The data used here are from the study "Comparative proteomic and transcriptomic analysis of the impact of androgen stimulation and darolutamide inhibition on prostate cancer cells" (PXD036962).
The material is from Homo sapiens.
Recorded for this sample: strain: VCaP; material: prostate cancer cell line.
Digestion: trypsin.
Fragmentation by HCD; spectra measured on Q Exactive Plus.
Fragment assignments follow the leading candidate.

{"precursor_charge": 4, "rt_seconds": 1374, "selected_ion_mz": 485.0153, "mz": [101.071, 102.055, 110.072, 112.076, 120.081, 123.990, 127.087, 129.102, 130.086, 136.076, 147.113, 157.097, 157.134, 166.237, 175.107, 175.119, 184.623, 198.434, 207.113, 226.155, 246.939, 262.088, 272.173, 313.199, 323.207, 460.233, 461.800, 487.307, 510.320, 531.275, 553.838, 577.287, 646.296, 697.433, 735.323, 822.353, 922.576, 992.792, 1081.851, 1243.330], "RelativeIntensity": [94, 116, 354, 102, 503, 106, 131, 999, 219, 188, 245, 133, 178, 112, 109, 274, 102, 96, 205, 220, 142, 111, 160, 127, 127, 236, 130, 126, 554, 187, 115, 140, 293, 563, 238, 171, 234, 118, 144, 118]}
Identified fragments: 175.119 (y1 +R), 272.173 (y2 +P), 487.307 (y4 +SK), 697.433 (y6 +PL), 922.576 (y8 +PK), 461.800 (y8^2), 510.320 (y9^2 +P), 553.838 (y10^2 +S), 313.199 (b3 +RVG), 460.233 (b4 +M[Oxidation]), 531.275 (b5 +A), 646.296 (b6 +D), 120.081 (b2-NH3^2), 129.102 (int. VG-CO), 157.097 (int. VG), 226.155 (int. PK), 323.207 (int. PPK)
Likeliest peptide: RVGM[Oxidation]ADANSPPKPLSKPR (prob. 99%)
Precursor mass error: +0.4 ppm | Backbone bonds with an ion: 11 of 17 | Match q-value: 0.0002 | Neutral mass: 1936.032 Da